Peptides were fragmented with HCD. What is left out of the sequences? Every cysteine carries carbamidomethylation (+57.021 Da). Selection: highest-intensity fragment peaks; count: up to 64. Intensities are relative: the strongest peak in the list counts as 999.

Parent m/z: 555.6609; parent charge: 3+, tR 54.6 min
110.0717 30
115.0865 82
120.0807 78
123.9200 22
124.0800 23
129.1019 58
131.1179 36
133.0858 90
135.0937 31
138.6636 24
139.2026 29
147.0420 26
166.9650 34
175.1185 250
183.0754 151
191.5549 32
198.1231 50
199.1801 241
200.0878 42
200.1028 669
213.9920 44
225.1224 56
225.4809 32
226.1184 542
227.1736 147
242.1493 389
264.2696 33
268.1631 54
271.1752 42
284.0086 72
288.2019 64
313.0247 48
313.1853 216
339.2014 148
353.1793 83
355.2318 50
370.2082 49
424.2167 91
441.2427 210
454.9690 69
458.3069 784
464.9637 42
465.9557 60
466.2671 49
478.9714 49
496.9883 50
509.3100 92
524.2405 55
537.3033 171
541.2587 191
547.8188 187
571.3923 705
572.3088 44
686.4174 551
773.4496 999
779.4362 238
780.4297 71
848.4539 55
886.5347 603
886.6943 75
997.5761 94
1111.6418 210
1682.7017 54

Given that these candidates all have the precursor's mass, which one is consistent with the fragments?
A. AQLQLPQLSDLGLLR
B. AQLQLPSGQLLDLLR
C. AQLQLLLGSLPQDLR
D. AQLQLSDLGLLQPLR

The answer is AQLQLPQLSDLGLLR, option A.

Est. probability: 99%
Marked peaks: {"y_1": 175.12, "b_2-NH3": 183.08, "internal PQ-CO": 198.12, "internal LL-CO": 199.18, "b_2": 200.10, "internal PQ": 226.12, "internal LL": 227.17, "internal QL": 242.15, "y_2-NH3": 271.18, "y_2": 288.20, "b_3": 313.19, "internal QLP": 339.20, "internal LQL": 355.23, "internal QLQ": 370.21, "b_4-NH3": 424.22, "b_4": 441.24, "y_4": 458.31, "b_5-NH3": 537.30, "internal PQLSD": 541.26, "y_10-NH3(2+)": 547.82, "y_5": 571.39, "y_6": 686.42, "y_7": 773.45, "b_7": 779.44, "y_8": 886.53, "y_10": 1111.64}